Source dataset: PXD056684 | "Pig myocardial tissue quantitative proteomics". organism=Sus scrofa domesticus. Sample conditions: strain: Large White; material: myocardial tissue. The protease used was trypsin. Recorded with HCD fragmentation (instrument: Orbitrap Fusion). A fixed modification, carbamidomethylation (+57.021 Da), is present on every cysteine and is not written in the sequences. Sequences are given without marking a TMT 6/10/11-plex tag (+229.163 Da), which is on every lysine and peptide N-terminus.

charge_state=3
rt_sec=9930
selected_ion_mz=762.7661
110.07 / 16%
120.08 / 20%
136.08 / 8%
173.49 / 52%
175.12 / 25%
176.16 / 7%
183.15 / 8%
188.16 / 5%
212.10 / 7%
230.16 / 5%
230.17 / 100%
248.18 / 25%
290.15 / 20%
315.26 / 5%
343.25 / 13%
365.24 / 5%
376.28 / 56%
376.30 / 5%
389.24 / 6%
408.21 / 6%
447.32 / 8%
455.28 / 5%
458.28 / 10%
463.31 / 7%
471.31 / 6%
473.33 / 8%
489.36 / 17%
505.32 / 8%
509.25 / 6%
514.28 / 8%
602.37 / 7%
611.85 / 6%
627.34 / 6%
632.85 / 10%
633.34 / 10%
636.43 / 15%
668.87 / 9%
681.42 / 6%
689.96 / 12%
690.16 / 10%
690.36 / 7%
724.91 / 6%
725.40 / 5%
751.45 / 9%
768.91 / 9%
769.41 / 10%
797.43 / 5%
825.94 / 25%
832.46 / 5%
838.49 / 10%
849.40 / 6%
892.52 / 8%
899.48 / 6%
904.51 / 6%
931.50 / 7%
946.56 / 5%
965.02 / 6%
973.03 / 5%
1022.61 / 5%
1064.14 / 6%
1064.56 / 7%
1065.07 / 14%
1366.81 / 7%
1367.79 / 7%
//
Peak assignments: 230.17 is tag ion | 376.28 is y1 | 825.94 is b13++ | 120.08 is F immonium | 489.36 is y2 | 636.43 is y3 | 343.25 is b1 | 633.34 is b9++ isotope | 838.49 is y5 | 632.85 is b9++ | 751.45 is y4 | 892.52 is b6-NH3 | 471.31 is b2 | 681.42 is b4-NH3 | 899.48 is b14++ | 724.91 is b11++ | 455.28 is b6++ | 315.26 is a1 | 1022.61 is y7
Peptide call: IQARPNPEEALSDFLK
How sure: 0.99
Elemental formula: C97[13C]8H170N24[15N]2O30 | Calculated mass: 2285.2785 Da | Backbone bonds with an ion: 9 of 15 | From protein: Dehydrogenase/reductase SDR family member 6 (BDH2, A0A8D1NLI5) | Residues: 189-204 | Protein's organism: Sus scrofa | Observed mass: 2285.276 Da | Stretches of unproven order: A3-N6, P7-E9, A10-L11